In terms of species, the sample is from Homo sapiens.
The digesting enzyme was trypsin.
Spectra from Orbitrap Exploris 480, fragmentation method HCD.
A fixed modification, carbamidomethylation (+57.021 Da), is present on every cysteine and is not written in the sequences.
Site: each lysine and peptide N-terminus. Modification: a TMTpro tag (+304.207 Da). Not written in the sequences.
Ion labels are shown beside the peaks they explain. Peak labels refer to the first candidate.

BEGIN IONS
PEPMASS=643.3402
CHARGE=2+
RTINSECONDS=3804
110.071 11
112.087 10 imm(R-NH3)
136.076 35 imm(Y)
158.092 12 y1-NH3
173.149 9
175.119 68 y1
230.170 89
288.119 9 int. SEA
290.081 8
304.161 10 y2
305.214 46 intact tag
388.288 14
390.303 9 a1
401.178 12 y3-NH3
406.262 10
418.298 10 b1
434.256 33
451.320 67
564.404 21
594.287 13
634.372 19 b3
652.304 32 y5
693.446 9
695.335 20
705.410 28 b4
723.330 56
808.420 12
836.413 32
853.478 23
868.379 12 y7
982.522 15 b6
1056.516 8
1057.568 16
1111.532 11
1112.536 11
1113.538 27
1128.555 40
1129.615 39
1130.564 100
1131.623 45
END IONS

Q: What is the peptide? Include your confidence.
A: LSEAYNER
Probability: 99%

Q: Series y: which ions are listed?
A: y1, y2, y5 and y7.

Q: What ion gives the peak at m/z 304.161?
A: The ion y2 gives the peak at m/z 304.161; it corresponds to the last 2 residues (ER), charge 1+.

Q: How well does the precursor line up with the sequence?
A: Calculation gives m/z 643.3390, hence an error of +1.8 ppm.